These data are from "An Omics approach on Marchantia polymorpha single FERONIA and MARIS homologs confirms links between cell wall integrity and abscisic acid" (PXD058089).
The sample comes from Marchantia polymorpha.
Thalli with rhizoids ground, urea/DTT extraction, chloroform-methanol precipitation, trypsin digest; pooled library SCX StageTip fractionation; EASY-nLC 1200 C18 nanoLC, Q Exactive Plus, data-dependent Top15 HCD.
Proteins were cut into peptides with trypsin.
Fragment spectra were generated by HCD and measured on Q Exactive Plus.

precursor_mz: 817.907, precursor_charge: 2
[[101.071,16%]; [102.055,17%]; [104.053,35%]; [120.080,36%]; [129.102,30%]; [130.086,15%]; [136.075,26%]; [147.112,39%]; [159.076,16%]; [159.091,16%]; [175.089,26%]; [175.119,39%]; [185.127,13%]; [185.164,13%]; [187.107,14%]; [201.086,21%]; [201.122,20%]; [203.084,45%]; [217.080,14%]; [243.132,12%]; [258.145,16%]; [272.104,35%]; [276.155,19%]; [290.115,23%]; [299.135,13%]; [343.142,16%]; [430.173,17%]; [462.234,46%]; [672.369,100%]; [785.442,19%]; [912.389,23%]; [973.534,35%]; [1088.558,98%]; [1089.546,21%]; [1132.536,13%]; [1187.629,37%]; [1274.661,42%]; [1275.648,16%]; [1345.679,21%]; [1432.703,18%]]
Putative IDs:
  MASASVDSTLPIWEK - 99%
Elemental formula: C72H115N17O24S | Matched intensity: 71% | Protein's organism: Marchantia polymorpha | Precursor neutral mass: 1633.799 Da
Peaks accounted for: 147.112: y(1); 276.155: y(2); 462.234: y(3); 672.369: y(5); 785.442: y(6); 973.534: y(8); 1088.558: y(9); 1187.629: y(10); 1274.661: y(11); 1345.679: y(12); 203.084: b(2); 290.115: b(3); 129.102: y(1)-H2O; 130.086: y(1)-NH3; 258.145: y(2)-H2O; 272.104: b(3)-H2O; 343.142: b(4)-H2O; 430.173: b(5)-H2O; 175.089: a(2); 159.076: int(AS); 187.107: int(SV); 102.055: Imm-E; 104.053: Imm-M; 159.091: Imm-W